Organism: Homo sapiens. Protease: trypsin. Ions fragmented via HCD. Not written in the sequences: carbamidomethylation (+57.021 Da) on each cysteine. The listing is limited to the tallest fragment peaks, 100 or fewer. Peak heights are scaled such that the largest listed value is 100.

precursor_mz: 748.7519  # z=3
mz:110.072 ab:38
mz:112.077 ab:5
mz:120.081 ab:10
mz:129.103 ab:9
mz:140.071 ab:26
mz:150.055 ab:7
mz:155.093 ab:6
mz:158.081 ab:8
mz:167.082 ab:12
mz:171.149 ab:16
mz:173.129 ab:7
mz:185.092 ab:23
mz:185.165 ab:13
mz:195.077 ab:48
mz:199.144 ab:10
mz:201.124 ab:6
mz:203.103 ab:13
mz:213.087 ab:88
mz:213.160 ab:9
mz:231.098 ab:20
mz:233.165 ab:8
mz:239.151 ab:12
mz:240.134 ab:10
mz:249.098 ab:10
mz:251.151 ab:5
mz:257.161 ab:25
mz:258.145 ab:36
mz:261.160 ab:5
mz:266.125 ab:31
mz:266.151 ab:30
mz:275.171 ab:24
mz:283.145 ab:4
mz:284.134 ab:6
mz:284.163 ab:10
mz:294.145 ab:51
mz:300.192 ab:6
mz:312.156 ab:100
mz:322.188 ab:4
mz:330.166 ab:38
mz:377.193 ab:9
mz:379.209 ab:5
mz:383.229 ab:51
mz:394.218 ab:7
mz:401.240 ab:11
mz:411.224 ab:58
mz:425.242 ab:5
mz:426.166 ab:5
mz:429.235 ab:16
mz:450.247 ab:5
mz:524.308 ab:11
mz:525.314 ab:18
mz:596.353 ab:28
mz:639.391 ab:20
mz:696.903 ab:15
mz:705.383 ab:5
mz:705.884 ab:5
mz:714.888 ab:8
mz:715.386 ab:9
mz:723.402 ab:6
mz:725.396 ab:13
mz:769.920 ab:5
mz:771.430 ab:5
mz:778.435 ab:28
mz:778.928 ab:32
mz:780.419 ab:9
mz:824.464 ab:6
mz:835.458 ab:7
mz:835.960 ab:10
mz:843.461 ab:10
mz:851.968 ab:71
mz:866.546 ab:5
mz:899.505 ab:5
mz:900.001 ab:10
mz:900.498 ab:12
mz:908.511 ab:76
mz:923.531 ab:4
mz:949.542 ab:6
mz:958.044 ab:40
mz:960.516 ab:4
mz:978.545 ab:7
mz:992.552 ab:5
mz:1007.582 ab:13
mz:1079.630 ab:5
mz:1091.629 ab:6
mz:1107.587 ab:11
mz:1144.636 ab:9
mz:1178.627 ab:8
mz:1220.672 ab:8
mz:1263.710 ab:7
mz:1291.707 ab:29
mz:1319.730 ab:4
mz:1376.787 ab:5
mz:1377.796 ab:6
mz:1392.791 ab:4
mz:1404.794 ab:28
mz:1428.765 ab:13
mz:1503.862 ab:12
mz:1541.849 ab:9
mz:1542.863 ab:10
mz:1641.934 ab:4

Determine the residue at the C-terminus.
K, lysine.

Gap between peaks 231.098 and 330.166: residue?
The step is 99.068; valine (V) has residue mass 99.068 and matches it.

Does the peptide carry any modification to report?
No.

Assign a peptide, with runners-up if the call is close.
ETVVIFYDVVRVVEALHQK
Estimated probability: 99%
Competing matches: none close

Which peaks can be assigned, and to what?
312.156 (b3-H2O) | 213.087 (b2-H2O) | 908.511 (y15++) | 851.968 (y14++) | 411.224 (b4-H2O) | 958.044 (y16++) | 110.072 (imm H) | 330.166 (b3) | 258.145 (y2-NH3) | 266.125 (internal HQ) | 596.353 (y5) | 778.435 (y13++) | 257.161 (y2-H2O) | 275.171 (y2) | 639.391 (y11++) | 231.098 (b2) | 525.314 (y4) | 429.235 (b4) | 171.149 (internal VV-CO) | 696.903 (y12++) | 185.165 (internal VI-CO) | 725.396 (y6) | 203.103 (a2) | 1007.582 (y17++) | 900.498 (y15-NH3++ iso1) | 524.308 (b5-H2O) | 401.240 (a4) | 120.081 (imm F) | 199.144 (internal VV) | 843.461 (y14-NH3++) | 900.001 (y15-NH3++) | 129.103 (y1-H2O) | 213.160 (internal VI) | 233.165 (internal IF-CO) | 173.129 (internal TV-CO) | 394.218 (y3-H2O) | 300.192 (internal TVV) | 824.464 (y7) | 201.124 (internal TV) | 251.151 (internal LH) | 899.505 (y15-H2O++) | 1079.630 (y9) | 261.160 (internal IF) | 769.920 (y13-NH3++) | 379.209 (internal LHQ) | 426.166 (internal FYD) | 450.247 (internal ALHQ) | 322.188 (internal ALH) | 1392.791 (y12) | 923.531 (y8)

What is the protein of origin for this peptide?
Serine/threonine-protein kinase 40 (STK40, Q8N2I9), residues 173 to 191.

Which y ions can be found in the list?
y2, y4, y5, y6, y7, y8, y9, y11, y12, y13, y14, y15, y16 and y17.